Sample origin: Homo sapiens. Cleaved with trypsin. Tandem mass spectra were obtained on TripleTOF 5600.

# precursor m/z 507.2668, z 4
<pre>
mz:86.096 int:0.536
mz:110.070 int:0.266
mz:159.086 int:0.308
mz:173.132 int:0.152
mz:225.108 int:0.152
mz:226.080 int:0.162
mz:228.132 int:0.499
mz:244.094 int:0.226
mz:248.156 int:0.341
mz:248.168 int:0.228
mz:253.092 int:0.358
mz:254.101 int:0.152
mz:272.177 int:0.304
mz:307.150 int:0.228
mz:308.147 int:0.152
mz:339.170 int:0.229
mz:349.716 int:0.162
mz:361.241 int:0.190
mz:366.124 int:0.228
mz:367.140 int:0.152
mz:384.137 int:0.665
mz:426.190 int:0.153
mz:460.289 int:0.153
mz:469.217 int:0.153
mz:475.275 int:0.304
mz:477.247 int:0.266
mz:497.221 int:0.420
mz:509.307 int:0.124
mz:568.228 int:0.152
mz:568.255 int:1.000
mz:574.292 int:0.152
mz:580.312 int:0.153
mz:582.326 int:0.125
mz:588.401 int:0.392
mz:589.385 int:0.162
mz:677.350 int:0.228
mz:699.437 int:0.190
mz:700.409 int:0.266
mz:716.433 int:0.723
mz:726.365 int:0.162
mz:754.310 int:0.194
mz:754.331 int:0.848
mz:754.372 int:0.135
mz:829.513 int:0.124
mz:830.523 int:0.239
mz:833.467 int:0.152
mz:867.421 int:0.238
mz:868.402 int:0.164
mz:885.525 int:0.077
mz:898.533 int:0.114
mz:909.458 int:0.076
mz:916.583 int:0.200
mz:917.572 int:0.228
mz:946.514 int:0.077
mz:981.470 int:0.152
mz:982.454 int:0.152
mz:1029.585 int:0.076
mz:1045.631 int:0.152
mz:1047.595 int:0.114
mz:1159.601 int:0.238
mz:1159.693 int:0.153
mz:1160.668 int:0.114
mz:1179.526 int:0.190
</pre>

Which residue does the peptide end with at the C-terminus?
K, that is, lysine.

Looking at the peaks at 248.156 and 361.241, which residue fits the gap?
The residue mass of leucine or isoleucine (L/I) is 113.084, which matches the gap of 113.085.

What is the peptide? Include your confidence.
HDMLAWINESLQLNLTK
Probability correct: 99%
Next best: n/a

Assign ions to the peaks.
248.156 y2+ | 361.241 y3+ | 716.433 y6+ | 829.513 y7+ | 580.312 y10++ | 253.092 b2+ | 384.137 b3+ | 497.221 b4+ | 568.255 b5+ | 754.331 b6+ | 867.421 b7+ | 981.470 b8+ | 349.716 y6-H2O++ | 898.533 y8-H2O+ | 366.124 b3-H2O+ | 1179.526 b10-H2O+ | 226.080 NE-H2O internal | 244.094 NE internal | 86.096 Imm-L/I | 110.070 Imm-H